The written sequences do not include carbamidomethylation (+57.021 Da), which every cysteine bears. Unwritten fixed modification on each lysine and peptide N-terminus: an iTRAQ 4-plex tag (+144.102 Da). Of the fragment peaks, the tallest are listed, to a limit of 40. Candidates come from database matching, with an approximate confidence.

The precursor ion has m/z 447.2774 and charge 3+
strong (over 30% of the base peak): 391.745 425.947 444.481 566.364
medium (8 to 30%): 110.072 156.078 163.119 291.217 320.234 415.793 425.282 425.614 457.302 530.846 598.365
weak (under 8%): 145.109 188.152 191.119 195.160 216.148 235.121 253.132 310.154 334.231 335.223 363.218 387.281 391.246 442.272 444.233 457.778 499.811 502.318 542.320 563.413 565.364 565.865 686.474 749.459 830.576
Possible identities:
1) AFM(+15.99)GPLKK: strong, 90%
Modifications: oxidation on M3 | Molecular formula: C54[13C]9H106N13[15N]3O13S | Calculated monoisotopic mass: 1338.8059 Da | Explained intensity: 35% | Order not shown by the fragments: P5-L6
Annotation: 291.22 y1, 563.41 y2, 387.28 y4^2, 830.58 y5, 415.79 y5^2, 216.15 b1, 363.22 b2, 188.15 a1, 335.22 a2, 425.95 p-64^3, 145.11 intact tag

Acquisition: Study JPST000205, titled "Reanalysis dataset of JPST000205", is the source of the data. Sample species: Homo sapiens. Conditions of this sample: strain: HCT116; material: cells; health: colorectal cancer; itraq mix: metastatic clone (116, 117) vs non-metastatic parent clone (114, 115). The peptides result from digestion with trypsin. Instrument for these spectra: LTQ Orbitrap Velos.